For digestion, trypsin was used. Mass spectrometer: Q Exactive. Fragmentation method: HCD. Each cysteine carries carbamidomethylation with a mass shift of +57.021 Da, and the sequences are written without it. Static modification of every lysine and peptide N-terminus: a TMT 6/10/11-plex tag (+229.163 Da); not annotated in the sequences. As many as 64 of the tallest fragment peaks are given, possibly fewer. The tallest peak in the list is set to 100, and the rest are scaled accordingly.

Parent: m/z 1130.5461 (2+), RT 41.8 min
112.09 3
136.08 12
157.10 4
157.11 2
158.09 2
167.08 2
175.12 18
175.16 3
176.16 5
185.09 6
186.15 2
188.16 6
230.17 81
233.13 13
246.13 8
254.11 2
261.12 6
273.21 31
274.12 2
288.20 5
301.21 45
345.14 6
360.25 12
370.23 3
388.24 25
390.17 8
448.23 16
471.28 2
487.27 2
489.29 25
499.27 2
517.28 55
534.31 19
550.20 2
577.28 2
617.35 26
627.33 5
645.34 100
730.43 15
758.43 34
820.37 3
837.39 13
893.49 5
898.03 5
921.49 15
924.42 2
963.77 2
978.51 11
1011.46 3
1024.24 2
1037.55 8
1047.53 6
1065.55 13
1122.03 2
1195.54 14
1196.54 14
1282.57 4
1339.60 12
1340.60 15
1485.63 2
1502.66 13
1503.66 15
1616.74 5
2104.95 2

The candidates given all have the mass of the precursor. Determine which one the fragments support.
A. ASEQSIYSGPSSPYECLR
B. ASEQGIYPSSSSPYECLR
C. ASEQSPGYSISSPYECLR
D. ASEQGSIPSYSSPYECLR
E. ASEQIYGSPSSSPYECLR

ASEQIYGSPSSSPYECLR, listed as E.

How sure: 99%
What each peak is: 112.09: R-NH3 immonium, 136.08: Y immonium, 157.10: int(SP-CO), 157.11: y1-H2O, 158.09: y1-NH3, 167.08: int(SP-H2O), 175.12: y1, 185.09: int(SP), 230.17: tag ion, 233.13: int(PY-CO), 246.13: int(CL-CO), 261.12: int(PY), 273.21: a1, 274.12: int(CL), 288.20: y2, 301.21: b1, 345.14: int(SEQ), 360.25: a2, 370.23: b2-H2O, 388.24: b2, 390.17: int(PYE), 448.23: y3, 489.29: a3, 499.27: b3-H2O, 517.28: b3, 550.20: int(PYEC), 577.28: y4, 617.35: a4, 627.33: b4-H2O, 645.34: b4, 730.43: a5, 758.43: b5, 820.37: y6-NH3, 837.39: y6, 893.49: a6, 921.49: b6, 924.42: y7, 978.51: b7, 1011.46: y8, 1037.55: a8, 1047.53: b8-H2O, 1065.55: b8, 1122.03: prec-NH3++, 1195.54: y10, 1196.54: y10 13C, 1282.57: y11, 1339.60: y12, 1340.60: y12 13C, 1485.63: y13-NH3, 1502.66: y13, 1503.66: y13 13C